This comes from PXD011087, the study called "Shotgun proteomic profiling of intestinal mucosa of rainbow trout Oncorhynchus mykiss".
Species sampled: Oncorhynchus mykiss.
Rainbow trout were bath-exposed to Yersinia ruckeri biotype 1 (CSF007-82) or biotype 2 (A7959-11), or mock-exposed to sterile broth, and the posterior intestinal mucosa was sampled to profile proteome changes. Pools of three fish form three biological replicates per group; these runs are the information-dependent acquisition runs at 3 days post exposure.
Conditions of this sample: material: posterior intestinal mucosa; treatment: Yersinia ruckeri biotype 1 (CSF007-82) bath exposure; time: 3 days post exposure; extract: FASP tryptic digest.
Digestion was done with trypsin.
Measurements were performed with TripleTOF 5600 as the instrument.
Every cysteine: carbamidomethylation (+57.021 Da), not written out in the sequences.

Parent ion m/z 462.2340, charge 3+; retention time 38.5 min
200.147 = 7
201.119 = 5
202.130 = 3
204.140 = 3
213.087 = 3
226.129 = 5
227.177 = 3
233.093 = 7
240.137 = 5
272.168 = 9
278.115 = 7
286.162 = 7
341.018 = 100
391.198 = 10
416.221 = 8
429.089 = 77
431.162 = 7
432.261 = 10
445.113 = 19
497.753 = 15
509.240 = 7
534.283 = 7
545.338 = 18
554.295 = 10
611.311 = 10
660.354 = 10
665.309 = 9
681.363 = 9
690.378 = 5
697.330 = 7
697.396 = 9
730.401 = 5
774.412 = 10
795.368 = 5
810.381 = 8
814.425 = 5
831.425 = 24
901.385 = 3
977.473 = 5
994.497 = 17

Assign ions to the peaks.
m/z 432.26: y3 +KER
m/z 545.34: y4 +L
m/z 774.41: y6 +ND
m/z 831.43: y7 +G
m/z 416.22: y7++
m/z 994.50: y8 +Y
m/z 497.75: y8++
m/z 554.30: y9++ +L
m/z 611.31: y10++ +N
m/z 278.12: b2 +YN
m/z 391.20: b3 +L
m/z 977.47: y8-NH3

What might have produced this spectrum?
YNLYGNDLKER [high]

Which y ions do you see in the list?
y3, y4, y6, y7, y8, y9 and y10.

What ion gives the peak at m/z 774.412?
Ion y6 is the peak at m/z 774.412: the last 6 residues (NDLKER), charge 1+.

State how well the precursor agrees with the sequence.
Error in ppm: +1.4 (calculated m/z 462.2334).